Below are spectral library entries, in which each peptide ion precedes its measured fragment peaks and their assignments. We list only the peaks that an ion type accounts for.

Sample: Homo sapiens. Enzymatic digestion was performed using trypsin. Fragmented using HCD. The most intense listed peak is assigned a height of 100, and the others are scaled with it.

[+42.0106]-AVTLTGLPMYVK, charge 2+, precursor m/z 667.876
1. 129.10 [8] (y1-18)
2. 130.09 [6] (y1-17)
3. 136.08 [6] (Y immonium)
4. 147.11 [11] (y1)
5. 187.14 [15] (internal TL-28)
6. 201.11 [6] (internal PM-28)
7. 213.12 [37] (b2)
8. 215.14 [9] (internal TL)
9. 229.10 [10] (internal PM)
10. 246.18 [7] (y2)
11. 268.17 [6] (internal GLP)
12. 296.16 [100] (b3-18)
13. 314.17 [36] (b3)
14. 316.19 [3] (internal TLT)
15. 369.21 [2] (internal TGLP)
16. 392.16 [22] (internal PMY)
17. 409.24 [49] (y3)
18. 427.25 [9] (b4)
19. 491.23 [10] (internal PMYV)
20. 528.30 [7] (b5)
21. 567.31 [14] (b6-18)
22. 637.34 [67] (y5)
23. 750.42 [9] (y6)
24. 807.44 [42] (y7)
25. 908.49 [60] (y8)
26. 1021.57 [12] (y9)
27. 1122.62 [8] (y10)
Reliability: 0.99